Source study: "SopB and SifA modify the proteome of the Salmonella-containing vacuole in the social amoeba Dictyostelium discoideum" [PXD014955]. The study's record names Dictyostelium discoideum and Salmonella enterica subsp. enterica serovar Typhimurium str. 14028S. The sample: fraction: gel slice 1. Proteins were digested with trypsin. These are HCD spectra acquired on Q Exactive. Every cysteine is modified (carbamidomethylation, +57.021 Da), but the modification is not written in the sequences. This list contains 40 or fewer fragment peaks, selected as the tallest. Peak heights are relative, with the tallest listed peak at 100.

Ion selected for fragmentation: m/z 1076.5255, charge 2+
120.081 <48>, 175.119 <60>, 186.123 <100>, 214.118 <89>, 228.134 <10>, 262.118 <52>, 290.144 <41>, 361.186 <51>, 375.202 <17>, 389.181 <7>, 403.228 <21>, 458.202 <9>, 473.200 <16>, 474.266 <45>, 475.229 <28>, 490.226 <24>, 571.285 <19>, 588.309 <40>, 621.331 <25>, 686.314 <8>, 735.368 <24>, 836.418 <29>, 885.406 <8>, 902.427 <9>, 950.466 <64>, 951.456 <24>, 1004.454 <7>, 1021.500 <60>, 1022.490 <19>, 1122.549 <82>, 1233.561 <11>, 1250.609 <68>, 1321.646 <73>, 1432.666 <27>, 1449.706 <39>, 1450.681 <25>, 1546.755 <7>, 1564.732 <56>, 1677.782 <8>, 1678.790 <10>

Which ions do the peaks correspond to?
120.081 is Imm-F, 175.119 is y1, 186.123 is a2, 214.118 is b2, 228.134 is int. NL, 262.118 is int. FN, 290.144 is y2, 361.186 is b3, 375.202 is int. FNL, 403.228 is y3, 458.202 is b4-NH3, 474.266 is y4, 475.229 is b4, 490.226 is int. FNLD, 571.285 is b5-NH3, 588.309 is b5, 621.331 is y5, 686.314 is b6-NH3, 735.368 is y6, 836.418 is y7, 885.406 is b8-NH3, 902.427 is b8, 950.466 is y8, 1021.500 is y9, 1122.549 is y10, 1250.609 is y11, 1321.646 is y12, 1432.666 is y13-NH3, 1449.706 is y13, 1564.732 is y14, 1678.790 is b15

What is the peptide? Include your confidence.
NVFNLDQAQTANTNFAIDR
Conf.: 99%

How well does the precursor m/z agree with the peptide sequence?
We calculate m/z 1076.5245, so the error is +0.9 ppm.

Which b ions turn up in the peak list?
b2, b3, b4, b5, b8 and b15.

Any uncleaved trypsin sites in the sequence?
There are none.